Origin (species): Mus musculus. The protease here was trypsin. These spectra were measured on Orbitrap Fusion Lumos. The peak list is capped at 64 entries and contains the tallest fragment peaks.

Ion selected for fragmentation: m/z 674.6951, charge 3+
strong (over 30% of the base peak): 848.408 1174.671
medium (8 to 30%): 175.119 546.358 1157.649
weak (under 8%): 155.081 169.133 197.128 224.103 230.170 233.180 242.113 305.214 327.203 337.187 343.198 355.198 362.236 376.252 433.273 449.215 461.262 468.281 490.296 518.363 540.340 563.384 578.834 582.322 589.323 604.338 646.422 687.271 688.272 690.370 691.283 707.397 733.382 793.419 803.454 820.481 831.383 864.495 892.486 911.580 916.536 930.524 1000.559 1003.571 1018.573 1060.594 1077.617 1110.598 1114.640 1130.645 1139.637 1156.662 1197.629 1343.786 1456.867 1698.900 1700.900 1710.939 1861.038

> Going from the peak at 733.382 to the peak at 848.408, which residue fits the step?
Gap 115.026: aspartate (D), residue mass 115.027.

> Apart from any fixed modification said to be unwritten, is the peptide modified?
Yes. On the peptide: a TMTpro tag on the N-terminus.

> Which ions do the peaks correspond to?
y1 (175.119), y5 (707.397), y6 (820.481), y9 (1077.617), y10 (1174.671), b1 (362.236), b2 (490.296), b3 (604.338), b4 (733.382), b5 (848.408), y3-NH3 (461.262), y4-NH3 (589.323), y5-NH3 (690.370), y6-NH3 (803.454), y7-NH3 (916.536), y8-NH3 (1003.571), y9-NH3 (1060.594), y10-H2O (1156.662), y10-NH3 (1157.649), y10-H2O(2+) (578.834), b5-NH3 (831.383), internal-PG (155.081), internal-PGS-H2O (224.103), internal-PGS (242.113), internal-LTQ (343.198), internal-PGSL (355.198), internal-PGSLL (468.281), tag ion (305.214)

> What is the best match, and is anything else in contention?
(+304.21)-GQNEDPGSLLTQFRR (prob. 99%)

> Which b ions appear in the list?
b1, b2, b3, b4 and b5.

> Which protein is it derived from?
Amino acid transporter heavy chain SLC3A2 (Slc3a2, P10852), residues 404 to 418.